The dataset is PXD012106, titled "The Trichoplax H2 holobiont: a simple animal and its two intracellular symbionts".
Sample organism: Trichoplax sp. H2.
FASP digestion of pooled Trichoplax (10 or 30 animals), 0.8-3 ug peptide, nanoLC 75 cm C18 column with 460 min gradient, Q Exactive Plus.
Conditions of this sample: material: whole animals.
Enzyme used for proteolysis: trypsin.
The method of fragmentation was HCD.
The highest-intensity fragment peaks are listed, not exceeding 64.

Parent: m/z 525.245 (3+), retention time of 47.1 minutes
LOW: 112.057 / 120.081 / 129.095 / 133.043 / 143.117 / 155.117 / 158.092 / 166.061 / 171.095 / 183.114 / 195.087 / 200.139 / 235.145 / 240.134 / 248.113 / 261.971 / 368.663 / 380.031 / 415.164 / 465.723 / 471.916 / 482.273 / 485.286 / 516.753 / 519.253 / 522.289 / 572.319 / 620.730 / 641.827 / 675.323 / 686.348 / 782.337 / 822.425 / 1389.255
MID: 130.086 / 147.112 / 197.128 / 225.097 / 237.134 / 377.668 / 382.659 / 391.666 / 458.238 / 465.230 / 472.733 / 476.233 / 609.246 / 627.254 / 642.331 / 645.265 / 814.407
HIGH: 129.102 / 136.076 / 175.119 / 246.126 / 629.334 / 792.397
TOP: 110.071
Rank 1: HSSMTTHYGSPVNR
Est. probability: 99%
Modified residues: none
Molecular formula: C65H100N22O22S
Explained intensity: 54%
Cleavages seen: 7 of 13
Order not shown by the fragments: H1-S2, S3-T6, P11-N13
Identified fragments:
- 110.071: immonium H
- 136.076: immonium Y
- 158.092: y1-NH3
- 175.119: y1
- 197.128: internal PV
- 225.097: b2
- 382.659: b7-H2O^2
- 391.666: b7^2
- 465.230: y8^2
- 485.286: y4
- 572.319: y5
- 627.254: b6-H2O
- 629.334: y6
- 645.265: b6
- 675.323: y12^2
- 782.337: b7
- 792.397: y7